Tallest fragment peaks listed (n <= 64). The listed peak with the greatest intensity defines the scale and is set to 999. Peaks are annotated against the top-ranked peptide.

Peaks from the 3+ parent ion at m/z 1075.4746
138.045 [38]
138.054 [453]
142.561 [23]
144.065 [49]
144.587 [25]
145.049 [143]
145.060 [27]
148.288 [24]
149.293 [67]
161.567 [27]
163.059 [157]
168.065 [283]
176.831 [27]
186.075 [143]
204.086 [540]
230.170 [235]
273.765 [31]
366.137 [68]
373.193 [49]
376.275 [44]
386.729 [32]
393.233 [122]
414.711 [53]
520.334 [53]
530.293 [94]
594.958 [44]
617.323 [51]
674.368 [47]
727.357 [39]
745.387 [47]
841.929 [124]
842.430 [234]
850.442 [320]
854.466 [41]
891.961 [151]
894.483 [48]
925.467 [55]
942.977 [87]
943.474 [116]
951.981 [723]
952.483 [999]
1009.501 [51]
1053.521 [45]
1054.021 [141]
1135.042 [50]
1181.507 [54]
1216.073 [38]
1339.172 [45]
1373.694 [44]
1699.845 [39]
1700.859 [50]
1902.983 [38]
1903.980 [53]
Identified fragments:
138.054 oxonium HexNAc fragment
144.065 oxonium HexNAc fragment
145.060 int(GS)
168.065 oxonium HexNAc-2H2O
186.075 oxonium HexNAc-H2O
204.086 oxonium HexNAc
230.170 intact tag
366.137 oxonium HexHexNAc
373.193 b4^2
376.275 y1
393.233 b1
414.711 b5-18^2
520.334 y3
530.293 b2
617.323 b3
674.368 y5-17
745.387 b4
850.442 Y0^2
854.466 y6
951.981 Y1^2
952.483 Y1^2 13C
1009.501 b6
1053.521 Y2^2
1902.983 Y1
1903.980 Y1 13C
Sequences that fit:
1. (tmt)-YHSQTYGNGSK(tmt) plus an N-glycan near 1525 Da; its composition is open (90%)

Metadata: Species in the dataset: Homo sapiens and Mus musculus. Sample details: method: TMT isobaric labelling, high pH reversed-phase fractionation, nanoLC-MS/MS DDA; fraction: fraction 10. enzyme=trypsin. Ion dissociation was performed by HCD.